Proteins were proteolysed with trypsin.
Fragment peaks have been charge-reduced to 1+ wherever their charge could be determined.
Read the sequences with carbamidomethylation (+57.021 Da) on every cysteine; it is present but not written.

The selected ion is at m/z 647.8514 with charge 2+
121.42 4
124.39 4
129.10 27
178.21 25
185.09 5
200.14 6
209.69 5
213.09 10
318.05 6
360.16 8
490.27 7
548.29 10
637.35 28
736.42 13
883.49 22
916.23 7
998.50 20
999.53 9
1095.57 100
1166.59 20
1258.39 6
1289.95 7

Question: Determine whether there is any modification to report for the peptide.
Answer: No modification to report.

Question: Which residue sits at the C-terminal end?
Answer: R, that is, arginine.

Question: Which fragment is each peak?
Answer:
internal PD-CO: 185.09
b2: 200.14
internal PD: 213.09
internal PDF: 360.16
y4: 490.27
y9++: 548.29
y5: 637.35
y6: 736.42
y7: 883.49
y8: 998.50
y9: 1095.57
y10: 1166.59

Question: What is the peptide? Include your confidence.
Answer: KAPDFVFFAPR (99%)

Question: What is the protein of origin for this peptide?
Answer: Moesin/ezrin/radixin homolog 1 (LOC118268601, A0A9R0EC60, Spodoptera frugiperda), residues 281 to 291; it is shared, with other genes numbering 4.